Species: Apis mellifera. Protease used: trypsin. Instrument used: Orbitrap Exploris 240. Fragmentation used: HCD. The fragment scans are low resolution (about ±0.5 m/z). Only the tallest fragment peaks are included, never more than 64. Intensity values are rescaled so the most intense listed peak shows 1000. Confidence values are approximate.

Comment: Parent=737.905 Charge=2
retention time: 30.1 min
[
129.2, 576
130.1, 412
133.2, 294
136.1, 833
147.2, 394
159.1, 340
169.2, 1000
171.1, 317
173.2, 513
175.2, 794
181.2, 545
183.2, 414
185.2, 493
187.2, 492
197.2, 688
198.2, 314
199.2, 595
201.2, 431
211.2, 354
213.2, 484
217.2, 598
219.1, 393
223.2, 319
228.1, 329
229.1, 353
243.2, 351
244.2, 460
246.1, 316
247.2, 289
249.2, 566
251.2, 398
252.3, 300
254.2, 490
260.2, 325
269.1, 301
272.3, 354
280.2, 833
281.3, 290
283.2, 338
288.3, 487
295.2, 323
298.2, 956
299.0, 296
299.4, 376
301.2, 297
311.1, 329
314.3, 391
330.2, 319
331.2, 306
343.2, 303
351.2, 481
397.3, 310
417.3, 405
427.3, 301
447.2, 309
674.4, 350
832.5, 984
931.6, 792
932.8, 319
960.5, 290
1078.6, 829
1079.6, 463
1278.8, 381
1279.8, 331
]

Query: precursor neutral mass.
Applying (m/z − 1.00728) × 2 yields 1473.795 Da.

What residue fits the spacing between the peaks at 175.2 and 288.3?
Taking the difference yields 113.1, in agreement with leucine or isoleucine (L/I), residue mass 113.1.

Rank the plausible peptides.
1. VPTVFVTNSGNALR: 0.99

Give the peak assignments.
169.2,a2+
175.2,y1+
197.2,b2+
280.2,b3-H2O+
288.3,y2+
298.2,b3+
397.3,b4+
832.5,y8+
931.6,y9+
932.8,y9+ M+1
1078.6,y10+
1079.6,y10+ M+1
1278.8,y12+
1279.8,y12+ M+1

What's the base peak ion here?
m/z 169.2 is due to a2+, that is, the first 2 residues (VP), charge 1+, minus CO.

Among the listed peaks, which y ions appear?
y1, y2, y8, y9, y10 and y12.

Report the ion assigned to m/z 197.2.
m/z 197.2 = b2+; the first 2 residues (VP), charge 1+.

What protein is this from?
Haloacid dehalogenase-like hydrolase domain-containing 5 (410690, A0A7M7R6L4), residues 63 to 76.